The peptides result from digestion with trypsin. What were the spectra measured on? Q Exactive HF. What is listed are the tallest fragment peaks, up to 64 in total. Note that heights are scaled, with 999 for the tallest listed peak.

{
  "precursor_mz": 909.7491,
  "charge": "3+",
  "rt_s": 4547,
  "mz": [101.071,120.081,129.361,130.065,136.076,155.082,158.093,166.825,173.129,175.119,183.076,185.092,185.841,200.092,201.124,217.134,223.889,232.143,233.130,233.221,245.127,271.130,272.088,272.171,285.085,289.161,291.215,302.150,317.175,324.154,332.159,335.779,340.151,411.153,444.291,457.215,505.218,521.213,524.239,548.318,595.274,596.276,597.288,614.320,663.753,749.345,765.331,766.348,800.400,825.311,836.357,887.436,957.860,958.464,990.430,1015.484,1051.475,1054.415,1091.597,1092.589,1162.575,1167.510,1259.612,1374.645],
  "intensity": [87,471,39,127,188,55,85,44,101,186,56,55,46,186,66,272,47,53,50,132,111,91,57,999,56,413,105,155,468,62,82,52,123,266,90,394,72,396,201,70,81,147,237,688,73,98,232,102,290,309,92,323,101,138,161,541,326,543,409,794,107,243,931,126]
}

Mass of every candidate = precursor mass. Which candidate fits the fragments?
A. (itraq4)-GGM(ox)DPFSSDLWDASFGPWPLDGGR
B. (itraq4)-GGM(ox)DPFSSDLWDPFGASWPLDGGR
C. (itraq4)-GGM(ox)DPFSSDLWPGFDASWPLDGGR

B
Matched b and y ions: 11 for A, 15 for B and 12 for C.

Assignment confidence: 0.99
Fragment assignments: 120.081 -> immonium F | 158.093 -> y1-17 | 175.119 -> y1 | 217.134 -> int. PF-28 | 232.143 -> y2 | 245.127 -> int. PF | 289.161 -> y3 | 302.150 -> int. PFG | 332.159 -> int. PFS | 457.215 -> b4-64 | 521.213 -> b4 | 597.288 -> y6-17 | 614.320 -> y6 | 765.331 -> b6 | 800.400 -> y7 | 887.436 -> y8 | 958.464 -> y9 | 990.430 -> b9-64 | 1015.484 -> y10 | 1054.415 -> b9 | 1162.575 -> y11 | 1167.510 -> b10 | 1259.612 -> y12 | 1374.645 -> y13